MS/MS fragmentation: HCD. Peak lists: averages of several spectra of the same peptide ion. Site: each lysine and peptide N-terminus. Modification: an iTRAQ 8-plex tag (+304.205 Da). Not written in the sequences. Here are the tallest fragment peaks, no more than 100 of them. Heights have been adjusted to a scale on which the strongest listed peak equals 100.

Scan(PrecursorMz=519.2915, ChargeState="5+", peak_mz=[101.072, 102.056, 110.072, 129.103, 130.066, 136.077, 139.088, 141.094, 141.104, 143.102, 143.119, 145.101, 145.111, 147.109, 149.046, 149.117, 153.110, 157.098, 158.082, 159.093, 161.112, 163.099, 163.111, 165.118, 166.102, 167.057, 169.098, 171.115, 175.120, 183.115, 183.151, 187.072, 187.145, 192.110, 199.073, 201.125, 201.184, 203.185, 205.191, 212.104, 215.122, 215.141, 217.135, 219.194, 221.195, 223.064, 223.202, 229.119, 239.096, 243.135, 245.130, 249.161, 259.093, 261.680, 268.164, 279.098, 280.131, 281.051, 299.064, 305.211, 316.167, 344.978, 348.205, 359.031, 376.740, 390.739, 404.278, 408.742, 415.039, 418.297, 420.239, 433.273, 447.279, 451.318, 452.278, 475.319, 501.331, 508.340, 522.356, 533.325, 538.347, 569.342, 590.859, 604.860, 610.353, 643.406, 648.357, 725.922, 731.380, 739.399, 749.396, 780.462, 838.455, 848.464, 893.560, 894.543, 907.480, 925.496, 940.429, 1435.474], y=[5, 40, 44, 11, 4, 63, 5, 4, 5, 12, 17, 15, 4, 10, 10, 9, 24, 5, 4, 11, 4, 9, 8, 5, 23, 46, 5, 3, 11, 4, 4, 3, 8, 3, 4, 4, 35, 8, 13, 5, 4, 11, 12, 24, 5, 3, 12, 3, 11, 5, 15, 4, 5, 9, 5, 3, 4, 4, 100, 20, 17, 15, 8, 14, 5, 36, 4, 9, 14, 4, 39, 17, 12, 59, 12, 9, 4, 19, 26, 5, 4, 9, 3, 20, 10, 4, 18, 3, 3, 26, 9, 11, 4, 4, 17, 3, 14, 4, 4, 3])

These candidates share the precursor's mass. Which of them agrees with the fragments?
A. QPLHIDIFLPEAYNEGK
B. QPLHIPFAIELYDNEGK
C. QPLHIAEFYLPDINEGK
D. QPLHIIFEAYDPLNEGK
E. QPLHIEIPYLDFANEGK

Option B: QPLHIPFAIELYDNEGK. For the b and y ions, the match counts are 8 for A, 11 for B, 8 for C, 8 for D and 8 for E.

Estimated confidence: near certain, 99%
Explained peaks: {"101.072": "Imm-Q", "102.056": "Imm-E", "110.072": "Imm-H", "136.077": "Imm-Y", "305.211": "intact tag", "316.167": "int(PFA)", "348.205": "int(PLH)", "390.739": "b4(2+)", "433.273": "b1", "447.279": "b5(2+)", "451.318": "y1", "508.340": "y2", "569.342": "b7(2+)", "604.860": "b8(2+)", "643.406": "b3", "725.922": "b10(2+)", "780.462": "b4", "893.560": "b5"}